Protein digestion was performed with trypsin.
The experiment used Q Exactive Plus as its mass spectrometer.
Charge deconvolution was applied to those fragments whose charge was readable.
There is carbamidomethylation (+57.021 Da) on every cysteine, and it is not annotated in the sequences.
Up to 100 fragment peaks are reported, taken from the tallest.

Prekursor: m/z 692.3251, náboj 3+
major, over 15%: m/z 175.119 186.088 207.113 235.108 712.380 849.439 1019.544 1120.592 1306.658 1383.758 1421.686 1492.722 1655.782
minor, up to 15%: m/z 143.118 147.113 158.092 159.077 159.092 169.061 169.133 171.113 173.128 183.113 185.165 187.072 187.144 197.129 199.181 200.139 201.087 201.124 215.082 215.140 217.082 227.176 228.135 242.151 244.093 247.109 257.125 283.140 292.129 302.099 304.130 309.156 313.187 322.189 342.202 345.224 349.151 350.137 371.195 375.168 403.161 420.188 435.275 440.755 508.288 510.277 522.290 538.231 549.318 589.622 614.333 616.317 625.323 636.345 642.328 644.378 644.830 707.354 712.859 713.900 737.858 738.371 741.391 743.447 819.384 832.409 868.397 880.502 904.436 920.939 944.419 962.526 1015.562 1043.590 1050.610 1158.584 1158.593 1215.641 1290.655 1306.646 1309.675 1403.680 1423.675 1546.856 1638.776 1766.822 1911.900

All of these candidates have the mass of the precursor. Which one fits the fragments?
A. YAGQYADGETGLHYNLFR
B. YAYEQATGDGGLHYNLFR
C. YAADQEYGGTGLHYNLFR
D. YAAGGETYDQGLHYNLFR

The answer is A. How many b and y ions does each candidate match? 20 for A, 12 for B, 13 for C and 14 for D.

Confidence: very strong, 99%
Assigned peaks: 207.113 [a2], 1492.722 [y13], 849.439 [y6], 1120.592 [y9], 1421.686 [y12], 712.380 [y5], 1655.782 [y14], 1306.658 [y11], 235.108 [b2], 1019.544 [y8], 186.088 [GQ internal], 175.119 [y1], 549.318 [y4], 920.939 [y16(2+)], 420.188 [b4], 257.125 [AGQ internal], 292.129 [b3], 349.151 [GQY internal], 1766.822 [y15-17], 962.526 [y7], 737.858 [y13-18(2+)], 322.189 [y2], 171.113 [GL internal], 1911.900 [y17], 1403.680 [y12-18], 1638.776 [y14-17], 228.135 [NL internal], 143.118 [GL-28 internal], 510.277 [y8(2+)], 625.323 [y10(2+)], 350.137 [YAD internal], 244.093 [ADG internal], 187.072 [AD internal], 616.317 [y10-18(2+)], 403.161 [b4-17], 158.092 [y1-17], 200.139 [NL-28 internal], 435.275 [y3], 302.099 [DGE internal], 644.830 [y11-18(2+)], 832.409 [y6-17], 159.077 [TG internal], 819.384 [y14-18(2+)], 868.397 [b16-18(2+)]